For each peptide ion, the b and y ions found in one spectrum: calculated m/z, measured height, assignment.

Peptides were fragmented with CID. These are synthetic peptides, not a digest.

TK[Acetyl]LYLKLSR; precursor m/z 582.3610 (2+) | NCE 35
175.119 | 2 = y1
262.151 | 9 = y2
272.160 | 31 = b2
375.235 | 18 = y3
385.245 | 34 = b3
390.242 | 1 = y6++
446.784 | 9 = y7++
503.330 | 27 = y4
531.837 | 18 = y8++
548.308 | 11 = b4
616.414 | 30 = y5
661.392 | 6 = b5
779.477 | 74 = y6
789.487 | 1 = b6
892.561 | 100 = y7
902.571 | 8 = b7
989.603 | 5 = b8

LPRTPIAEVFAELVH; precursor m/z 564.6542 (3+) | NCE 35
255.145 | 7 = y2
283.176 | 1 = b5++
339.719 | 2 = b6++
358.192 | 20 = y6++
368.229 | 10 = y3
375.237 | 4 = b7++
407.727 | 8 = y7++
439.758 | 40 = b8++
472.248 | 5 = y8++
489.293 | 89 = b9++
497.272 | 30 = y4
507.766 | 6 = y9++
568.309 | 3 = y5
598.345 | 19 = b11++
662.867 | 20 = b12++
678.430 | 9 = b6
715.377 | 100 = y6
719.409 | 24 = b13++
749.467 | 8 = b7
768.943 | 14 = b14++
814.446 | 13 = y7
878.509 | 20 = b8
943.488 | 3 = y8
977.578 | 10 = b9
1014.525 | 2 = y9

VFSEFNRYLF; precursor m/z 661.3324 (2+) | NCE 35
247.144 | 6 = b2
279.170 | 8 = y2
334.176 | 2 = b3
442.234 | 3 = y3
463.219 | 2 = b4
522.251 | 26 = b8++
538.264 | 4 = y8++
578.793 | 100 = b9++
598.335 | 4 = y4
610.287 | 3 = b5
611.798 | 4 = y9++
712.378 | 8 = y5
724.330 | 1 = b6
859.446 | 11 = y6
880.431 | 11 = b7
988.489 | 4 = y7
1043.495 | 25 = b8
1075.521 | 23 = y8
1156.579 | 21 = b9

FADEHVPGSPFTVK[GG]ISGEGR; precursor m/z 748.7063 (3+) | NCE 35
232.140 | 11 = y2
300.624 | 1 = b5++
309.664 | 1 = y6++
334.140 | 3 = b3
361.183 | 5 = y3
418.204 | 28 = y4
427.196 | 2 = b8++
430.733 | 17 = y7++
463.182 | 4 = b4
470.712 | 1 = b9++
480.267 | 13 = y8++
505.237 | 80 = y5
519.238 | 4 = b10++
530.791 | 15 = y9++
592.772 | 5 = b11++
600.241 | 15 = b5
604.325 | 2 = y10++
618.321 | 81 = y6
643.296 | 15 = b12++
652.852 | 19 = y11++
692.830 | 10 = b13++
696.367 | 8 = y12++
699.310 | 100 = b6
773.405 | 48 = y14++
796.362 | 5 = b7
813.899 | 16 = b14++
822.939 | 27 = y15++
853.384 | 6 = b8
860.458 | 43 = y7
870.441 | 25 = b15++
891.468 | 13 = y16++
913.957 | 20 = b16++
940.416 | 22 = b9
942.468 | 10 = b17++
955.990 | 4 = y17++
959.527 | 18 = y8
1006.989 | 8 = b18++
1013.503 | 8 = y18++
1035.500 | 5 = b19++
1037.469 | 3 = b10
1049.022 | 2 = y19++
1060.575 | 10 = y9
1184.537 | 13 = b11
1207.643 | 2 = y10
1285.585 | 6 = b12
1304.696 | 1 = y11
1384.653 | 15 = b13

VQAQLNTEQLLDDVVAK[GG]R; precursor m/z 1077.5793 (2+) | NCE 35
417.257 | 18 = y2
427.230 | 7 = b4
488.294 | 65 = y3
540.314 | 11 = b5
571.830 | 3 = y9++
587.362 | 47 = y4
635.859 | 3 = y10++
654.357 | 7 = b6
686.431 | 46 = y5
700.381 | 2 = y11++
750.904 | 4 = y12++
755.405 | 7 = b7
801.458 | 76 = y6
807.926 | 4 = y13++
864.468 | 8 = y14++
884.447 | 9 = b8
916.485 | 100 = y7
928.497 | 10 = y15++
964.016 | 41 = y16++
990.523 | 2 = b17++
1012.506 | 19 = b9
1028.045 | 5 = y17++
1029.569 | 94 = y8
1125.590 | 19 = b10
1142.653 | 60 = y9
1238.674 | 14 = b11
1270.711 | 47 = y10
1353.701 | 21 = b12
1399.754 | 38 = y11
1468.728 | 11 = b13
1500.802 | 45 = y12
1567.796 | 11 = b14
1614.845 | 65 = y13
1666.865 | 17 = b15
1727.929 | 28 = y14
1737.902 | 6 = b16
1855.987 | 2 = y15
1927.024 | 6 = y16
1980.040 | 19 = b17

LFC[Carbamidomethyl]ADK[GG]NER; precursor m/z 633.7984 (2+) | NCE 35
261.160 | 8 = b2
304.162 | 4 = y2
418.204 | 11 = y3
421.190 | 14 = b3
492.228 | 3 = b4
503.722 | 100 = y7++
546.743 | 1 = b8++
577.256 | 42 = y8++
607.254 | 12 = b5
660.342 | 19 = y4
775.369 | 25 = y5
846.406 | 35 = y6
849.392 | 6 = b6
963.435 | 2 = b7
1006.437 | 38 = y7
1092.478 | 4 = b8